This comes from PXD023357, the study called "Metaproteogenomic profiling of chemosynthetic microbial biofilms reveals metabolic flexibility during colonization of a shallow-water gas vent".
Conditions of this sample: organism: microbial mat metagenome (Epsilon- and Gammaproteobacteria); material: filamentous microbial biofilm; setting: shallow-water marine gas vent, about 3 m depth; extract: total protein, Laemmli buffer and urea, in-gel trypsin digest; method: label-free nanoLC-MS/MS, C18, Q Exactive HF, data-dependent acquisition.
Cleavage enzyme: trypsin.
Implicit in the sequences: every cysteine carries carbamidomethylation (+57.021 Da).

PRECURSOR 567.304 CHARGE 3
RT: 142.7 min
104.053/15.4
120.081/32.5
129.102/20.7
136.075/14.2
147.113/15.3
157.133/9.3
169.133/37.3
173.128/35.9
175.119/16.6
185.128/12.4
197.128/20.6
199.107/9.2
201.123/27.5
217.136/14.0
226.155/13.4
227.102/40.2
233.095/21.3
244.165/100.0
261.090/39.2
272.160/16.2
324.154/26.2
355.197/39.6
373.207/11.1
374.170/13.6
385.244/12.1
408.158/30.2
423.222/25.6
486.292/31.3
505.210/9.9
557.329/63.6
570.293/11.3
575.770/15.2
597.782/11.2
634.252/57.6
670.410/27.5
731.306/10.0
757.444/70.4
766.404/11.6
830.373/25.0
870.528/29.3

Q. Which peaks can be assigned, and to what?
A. 244.165 y2, 757.444 y7, 557.329 y5, 634.252 b5, 227.102 internal PE, 355.197 y3-H2O, 261.090 b2, 169.133 internal PV-CO, 173.128 internal IS-CO, 120.081 imm(F), 486.292 y4, 408.158 b3, 870.528 y8, 670.410 y6, 201.123 internal IS, 324.154 internal PEP, 423.222 internal PEPV, 830.373 b7, 233.095 a2, 129.102 y1-H2O, 197.128 internal PV, 272.160 internal SIA, 104.053 imm(M), 147.113 y1, 374.170 internal EFP, 226.155 y2-H2O, 185.128 internal IA, 385.244 internal ISIA, 373.207 y3, 731.306 b6, 505.210 b4, 157.133 internal IA-CO, 199.107 internal PE-CO

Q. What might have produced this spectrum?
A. MEFPEPVISIAIEPK
Confidence: very high, 99%
Could also be: none found

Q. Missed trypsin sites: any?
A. No site was missed.

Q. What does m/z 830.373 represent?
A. m/z 830.373 is due to b7, that is, the first 7 residues (MEFPEPV), charge 1+.

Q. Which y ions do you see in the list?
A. y1, y2, y3, y4, y5, y6, y7 and y8.

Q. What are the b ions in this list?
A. b2, b3, b4, b5, b6 and b7.